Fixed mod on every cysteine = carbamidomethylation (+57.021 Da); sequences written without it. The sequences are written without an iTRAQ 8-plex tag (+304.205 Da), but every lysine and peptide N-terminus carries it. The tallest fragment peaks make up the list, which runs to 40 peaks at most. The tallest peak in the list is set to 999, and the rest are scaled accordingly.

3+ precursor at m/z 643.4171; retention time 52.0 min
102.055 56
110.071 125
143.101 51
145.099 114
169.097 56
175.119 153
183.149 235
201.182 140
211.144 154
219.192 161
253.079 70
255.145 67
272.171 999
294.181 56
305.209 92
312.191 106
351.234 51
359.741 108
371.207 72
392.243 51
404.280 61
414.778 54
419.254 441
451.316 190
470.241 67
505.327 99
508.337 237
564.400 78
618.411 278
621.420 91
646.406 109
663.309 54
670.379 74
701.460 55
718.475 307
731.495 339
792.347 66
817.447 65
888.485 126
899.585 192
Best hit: SLLLPAPLTPIGK, 99%
Modifications: only the fixed ones
Chemical formula: C77[13C]14H158N20[15N]2O22
Precursor error: -1.9 ppm
Bond coverage: 9 of 12
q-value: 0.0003
Taxon: Penaeus vannamei
Observed mass: 1927.229 Da
Residues the ladder does not order: P5-A6, P7-T9
Fragment matches:
102.055 56 ?
110.071 125 ?
143.101 51 ?
145.099 114 ?
169.097 56 ?
175.119 153 ?
183.149 235 ?
201.182 140 ?
211.144 154 ?
219.192 161 ?
253.079 70 ?
255.145 67 ?
272.171 999 ?
294.181 56 int. PLT-H2O
305.209 92 whole tag
312.191 106 int. PLT
351.234 51 ?
359.741 108 y4^2
371.207 72 ?
392.243 51 b1
404.280 61 ?
414.778 54 ?
419.254 441 ?
451.316 190 y1
470.241 67 ?
505.327 99 b2
508.337 237 y2
564.400 78 ?
618.411 278 b3
621.420 91 y3
646.406 109 ?
663.309 54 ?
670.379 74 ?
701.460 55 ?
718.475 307 y4
731.495 339 b4
792.347 66 ?
817.447 65 ?
888.485 126 ?
899.585 192 b6

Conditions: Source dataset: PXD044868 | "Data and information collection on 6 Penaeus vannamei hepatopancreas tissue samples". The sample analysed here came from Penaeus vannamei. Experimental condition: material: hepatopancreas; treatment: white spot syndrome virus infection; time: 12 h post infection. Proteolytic enzyme: trypsin. Instrument of acquisition: Q Exactive HF.